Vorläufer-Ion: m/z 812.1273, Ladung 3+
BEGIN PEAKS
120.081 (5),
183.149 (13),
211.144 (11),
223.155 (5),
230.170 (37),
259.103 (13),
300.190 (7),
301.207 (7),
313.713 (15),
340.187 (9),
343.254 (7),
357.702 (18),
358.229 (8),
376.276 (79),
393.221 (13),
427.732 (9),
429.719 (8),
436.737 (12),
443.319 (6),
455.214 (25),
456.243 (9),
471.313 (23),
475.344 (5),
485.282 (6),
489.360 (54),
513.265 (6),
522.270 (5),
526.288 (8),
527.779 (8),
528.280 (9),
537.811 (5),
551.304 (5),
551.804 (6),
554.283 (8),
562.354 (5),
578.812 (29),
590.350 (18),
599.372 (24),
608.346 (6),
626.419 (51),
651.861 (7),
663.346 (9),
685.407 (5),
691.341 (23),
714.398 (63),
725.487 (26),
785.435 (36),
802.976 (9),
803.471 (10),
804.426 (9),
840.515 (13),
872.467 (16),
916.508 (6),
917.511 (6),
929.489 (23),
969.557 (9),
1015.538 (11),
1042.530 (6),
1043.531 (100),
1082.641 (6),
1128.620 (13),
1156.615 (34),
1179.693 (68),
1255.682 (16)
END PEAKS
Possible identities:
1) [+229.1629]-AGLQDASGNLVPLEDVHIK[+229.1629], probability 0.99
Mods: a TMT 6/10/11-plex tag on the N-terminus and a TMT 6/10/11-plex tag on K19
Elemental formula: C102[13C]8H182N26[15N]2O33
Explained intensity: 77%
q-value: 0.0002
Source protein: Protein mono-ADP-ribosyltransferase PARP4 (PARP4, Q9UKK3)
Residues: 611-629
Species: Homo sapiens
Measured neutral mass: 2433.360 Da
Order taken from the database: none
Peak assignments: 376.276: y1; 489.360: y2; 626.419: y3; 313.713: y3²⁺; 725.487: y4; 840.515: y5; 969.557: y6; 485.282: y6²⁺; 1082.641: y7; 1179.693: y8; 590.350: y8²⁺; 301.207: b1; 358.229: b2; 471.313: b3; 599.372: b4; 714.398: b5; 785.435: b6; 872.467: b7; 929.489: b8; 1043.531: b9; 1156.615: b10; 1255.682: b11; 443.319: a3; 1015.538: a9; 1128.620: a10; 183.149: int(PL-CO); 211.144: int(PL); 259.103: int(SGN); 340.187: int(PLE); 455.214: int(PLED); 554.283: int(PLEDV); 691.341: int(PLEDVH); 230.170: tag ion

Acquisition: The origin of the sample is Homo sapiens. The sample: material: lung tissue; clinical group: never-smoker lung adenocarcinoma without EGFR or ALK alteration; extract: tryptic peptides, high-pH reversed-phase fraction, global proteome; fraction: 13. Proteins were proteolysed with trypsin. MS instrument: Q Exactive | fragmentation: HCD.